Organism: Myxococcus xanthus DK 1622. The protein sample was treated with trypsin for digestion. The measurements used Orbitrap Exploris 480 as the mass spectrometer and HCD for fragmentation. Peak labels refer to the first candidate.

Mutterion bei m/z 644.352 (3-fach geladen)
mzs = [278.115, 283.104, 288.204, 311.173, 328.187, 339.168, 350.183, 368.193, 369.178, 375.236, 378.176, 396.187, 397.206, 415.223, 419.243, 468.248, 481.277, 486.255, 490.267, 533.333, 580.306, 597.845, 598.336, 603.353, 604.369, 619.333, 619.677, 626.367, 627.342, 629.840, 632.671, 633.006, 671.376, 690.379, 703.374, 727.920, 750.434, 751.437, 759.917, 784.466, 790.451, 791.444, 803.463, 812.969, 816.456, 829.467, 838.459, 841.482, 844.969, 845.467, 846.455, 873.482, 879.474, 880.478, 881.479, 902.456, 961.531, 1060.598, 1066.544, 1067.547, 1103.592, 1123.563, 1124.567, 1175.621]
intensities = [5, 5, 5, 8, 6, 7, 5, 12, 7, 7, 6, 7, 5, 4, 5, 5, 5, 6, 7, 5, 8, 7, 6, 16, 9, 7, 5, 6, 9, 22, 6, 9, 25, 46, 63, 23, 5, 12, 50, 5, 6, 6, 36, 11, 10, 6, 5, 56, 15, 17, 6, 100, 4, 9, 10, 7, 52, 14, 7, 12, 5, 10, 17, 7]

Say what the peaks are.
288.204 is y2 +LR, 902.456 is y7, 580.306 is y9²⁺ +TR, 629.840 is y10²⁺ +V, 703.374 is y11²⁺ +F, 759.917 is y12²⁺ +L, 816.456 is y13²⁺ +L, 844.969 is y14²⁺ +G, 873.482 is b9, 838.459 is y7-CH4SO, 597.845 is y10-CH4SO²⁺, 671.376 is y11-CH4SO²⁺, 727.920 is y12-CH4SO²⁺, 812.969 is y14-CH4SO²⁺, 283.104 is b4-NH3, 396.187 is b5-NH3, 845.467 is y14²⁺ isotope

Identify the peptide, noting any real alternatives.
* GQGGLLFVTRPWPSM[Oxidation]LR [almost certain, 98%]
Probably mixed in: LDVSALSLDSLR, 2+, precursor 644.86. Ions: 328.187 is b3, 375.236 is y3, 486.255 is b5, 690.379 is y6, 803.463 is y7, 961.531 is y9, 1060.598 is y10, 1175.621 is y11